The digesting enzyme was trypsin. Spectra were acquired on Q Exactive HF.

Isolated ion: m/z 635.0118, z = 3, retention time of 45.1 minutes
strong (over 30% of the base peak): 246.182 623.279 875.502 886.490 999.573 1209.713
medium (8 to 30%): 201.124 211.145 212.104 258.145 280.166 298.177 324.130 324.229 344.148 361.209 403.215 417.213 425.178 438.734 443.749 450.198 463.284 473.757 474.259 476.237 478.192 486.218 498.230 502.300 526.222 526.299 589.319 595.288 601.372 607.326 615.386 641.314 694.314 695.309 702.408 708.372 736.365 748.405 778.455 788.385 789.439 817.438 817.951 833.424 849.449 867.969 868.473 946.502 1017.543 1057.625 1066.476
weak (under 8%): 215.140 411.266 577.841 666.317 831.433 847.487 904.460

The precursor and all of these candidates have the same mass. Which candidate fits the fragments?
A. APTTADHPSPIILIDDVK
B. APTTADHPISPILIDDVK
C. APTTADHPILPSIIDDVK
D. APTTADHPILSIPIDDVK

Option C: APTTADHPILPSIIDDVK.

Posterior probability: 99%
Fragment assignments: y8 (886.490) | y11 (1209.713) | y2 (246.182) | internal PTTADH (623.279) | y9 (999.573) | internal PSIIDD (641.314) | y8-H2O (868.473) | y5 (589.319) | y7 (789.439) | y16 2+ (867.969) | b7 (694.314) | y4 (476.237) | y8 2+ (443.749) | y6 (702.408) | internal LPS (298.177) | y3 (361.209) | internal TADH (425.178) | internal IDD (344.148) | internal LPS-H2O (280.166) | b10 (1017.543) | y15 2+ (817.438) | internal PTTAD (486.218) | internal ADH (324.130) | internal PIL (324.229) | b9 (904.460)